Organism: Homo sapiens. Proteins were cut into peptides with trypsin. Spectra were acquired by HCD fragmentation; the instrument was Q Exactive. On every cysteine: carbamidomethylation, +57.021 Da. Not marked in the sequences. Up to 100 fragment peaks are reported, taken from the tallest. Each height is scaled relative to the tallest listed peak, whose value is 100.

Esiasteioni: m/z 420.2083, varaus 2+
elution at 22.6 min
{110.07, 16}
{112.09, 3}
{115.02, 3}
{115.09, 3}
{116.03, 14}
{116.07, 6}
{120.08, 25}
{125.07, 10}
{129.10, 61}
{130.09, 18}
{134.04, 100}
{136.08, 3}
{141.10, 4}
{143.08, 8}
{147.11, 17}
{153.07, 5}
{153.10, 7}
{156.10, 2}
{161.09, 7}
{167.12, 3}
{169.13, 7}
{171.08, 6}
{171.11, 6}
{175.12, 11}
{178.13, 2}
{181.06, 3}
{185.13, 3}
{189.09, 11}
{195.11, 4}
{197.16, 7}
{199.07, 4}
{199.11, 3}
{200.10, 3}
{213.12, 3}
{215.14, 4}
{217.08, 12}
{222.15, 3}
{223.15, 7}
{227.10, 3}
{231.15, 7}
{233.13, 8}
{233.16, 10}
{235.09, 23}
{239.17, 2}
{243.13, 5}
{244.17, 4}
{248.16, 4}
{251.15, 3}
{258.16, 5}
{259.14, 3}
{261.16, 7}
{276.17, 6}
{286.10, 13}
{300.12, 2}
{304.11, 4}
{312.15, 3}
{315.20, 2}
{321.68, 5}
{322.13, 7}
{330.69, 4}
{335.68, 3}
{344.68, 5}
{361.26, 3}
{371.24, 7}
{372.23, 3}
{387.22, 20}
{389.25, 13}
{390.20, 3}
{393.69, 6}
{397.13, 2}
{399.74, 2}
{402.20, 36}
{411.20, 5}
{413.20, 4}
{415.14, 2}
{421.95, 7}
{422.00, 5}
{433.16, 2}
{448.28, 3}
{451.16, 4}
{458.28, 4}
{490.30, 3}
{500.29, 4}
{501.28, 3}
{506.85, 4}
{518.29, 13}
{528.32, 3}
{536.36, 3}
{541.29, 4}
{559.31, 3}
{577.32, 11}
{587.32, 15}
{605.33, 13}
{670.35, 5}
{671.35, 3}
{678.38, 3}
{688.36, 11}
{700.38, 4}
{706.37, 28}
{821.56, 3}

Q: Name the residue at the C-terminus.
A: D, aspartate.

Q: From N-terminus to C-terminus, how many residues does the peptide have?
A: A total of 7 residues.

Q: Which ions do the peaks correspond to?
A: 134.04 = y1; 235.09 = y2; 322.13 = y3; 451.16 = y4; 276.17 = b2; 389.25 = b3; 518.29 = b4; 605.33 = b5; 706.37 = b6; 116.03 = y1-H2O; 217.08 = y2-H2O; 304.11 = y3-H2O; 433.16 = y4-H2O; 258.16 = b2-H2O; 259.14 = b2-NH3; 371.24 = b3-H2O; 372.23 = b3-NH3; 500.29 = b4-H2O; 587.32 = b5-H2O; 688.36 = b6-H2O; 344.68 = b6-H2O^2; 361.26 = a3; 490.30 = a4; 678.38 = a6; 411.20 = precursor-H2O^2; 161.09 = int ST-CO; 171.08 = int ST-H2O; 189.09 = int ST; 215.14 = int LE-CO; 233.16 = int FL-CO; 243.13 = int LE; 261.16 = int FL; 390.20 = int FLE; 120.08 = immonium F

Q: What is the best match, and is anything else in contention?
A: KFLESTD (high)

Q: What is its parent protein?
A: SWI/SNF-related matrix-associated actin-dependent regulator of chromatin subfamily E member 1 (SMARCE1, Q969G3), residues 258 to 264.

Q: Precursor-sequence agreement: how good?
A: The error is -6.2 ppm relative to the theoretical m/z of 420.2109.